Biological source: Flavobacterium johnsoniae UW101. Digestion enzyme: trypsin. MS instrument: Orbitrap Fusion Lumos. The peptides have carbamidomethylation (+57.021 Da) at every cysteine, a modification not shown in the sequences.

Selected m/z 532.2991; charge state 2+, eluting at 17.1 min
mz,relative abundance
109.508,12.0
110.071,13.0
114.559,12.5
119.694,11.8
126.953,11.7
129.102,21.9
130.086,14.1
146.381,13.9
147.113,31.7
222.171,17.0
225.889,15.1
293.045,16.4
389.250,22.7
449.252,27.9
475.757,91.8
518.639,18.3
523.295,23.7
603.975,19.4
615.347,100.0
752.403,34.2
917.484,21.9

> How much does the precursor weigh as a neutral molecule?
Applying (m/z − 1.00728) × 2 yields 1062.584 Da.

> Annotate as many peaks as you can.
147.113: y1
389.250: y3
615.347: y5
752.403: y6
475.757: y8²⁺
449.252: b4
917.484: b8
129.102: y1-H2O
130.086: y1-NH3
523.295: parent-H2O²⁺
110.071: imm H

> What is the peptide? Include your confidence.
LPTHPENKK (99%)

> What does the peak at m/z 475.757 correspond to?
m/z 475.757: y8²⁺, the last 8 residues (PTHPENKK), charge 2+.

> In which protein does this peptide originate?
Uncharacterized protein (Fjoh_4736, A5FAN0), residues 124 to 132.

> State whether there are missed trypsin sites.
Yes, 1; the enzyme did not cut after K8.